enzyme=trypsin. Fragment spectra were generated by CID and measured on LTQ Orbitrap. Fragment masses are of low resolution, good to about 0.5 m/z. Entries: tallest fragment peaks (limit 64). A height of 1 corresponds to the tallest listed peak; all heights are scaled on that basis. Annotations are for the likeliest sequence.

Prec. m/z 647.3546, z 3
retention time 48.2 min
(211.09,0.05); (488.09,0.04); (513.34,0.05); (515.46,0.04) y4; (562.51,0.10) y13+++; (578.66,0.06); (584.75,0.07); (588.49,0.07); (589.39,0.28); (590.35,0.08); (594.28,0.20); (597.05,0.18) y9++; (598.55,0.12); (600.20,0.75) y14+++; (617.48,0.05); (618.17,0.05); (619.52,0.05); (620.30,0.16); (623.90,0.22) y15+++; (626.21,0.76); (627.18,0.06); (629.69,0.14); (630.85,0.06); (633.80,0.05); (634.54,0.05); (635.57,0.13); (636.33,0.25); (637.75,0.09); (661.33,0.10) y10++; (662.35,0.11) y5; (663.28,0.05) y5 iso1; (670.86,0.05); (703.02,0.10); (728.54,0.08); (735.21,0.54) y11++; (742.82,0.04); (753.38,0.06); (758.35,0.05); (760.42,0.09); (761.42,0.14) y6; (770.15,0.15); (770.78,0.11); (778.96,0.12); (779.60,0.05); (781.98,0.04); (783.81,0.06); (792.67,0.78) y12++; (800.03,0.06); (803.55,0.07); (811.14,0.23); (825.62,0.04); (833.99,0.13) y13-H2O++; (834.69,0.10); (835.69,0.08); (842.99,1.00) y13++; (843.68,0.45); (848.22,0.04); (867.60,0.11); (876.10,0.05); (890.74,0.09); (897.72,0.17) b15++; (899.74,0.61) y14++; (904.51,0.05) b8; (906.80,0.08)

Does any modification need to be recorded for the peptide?
Yes - oxidation on M12.

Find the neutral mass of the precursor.
Multiplying (m/z − 1.00728) by 3 gives a neutral mass of 1939.042 Da.

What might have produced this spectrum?
1) AALTDFERFQVM[Oxidation]VLRK | 0.99

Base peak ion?
Peak at m/z 842.99, assigned y13++: the last 13 residues (TDFERFQVMVLRK), charge 2+.

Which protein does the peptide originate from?
Large ribosomal subunit protein eL14A (RPL14A, P36105), residues 110 to 125; it is shared, with other genes numbering 1.

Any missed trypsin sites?
Missed cleavages: 2; C-terminal to R8 and R15.

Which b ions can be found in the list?
b8 and b15.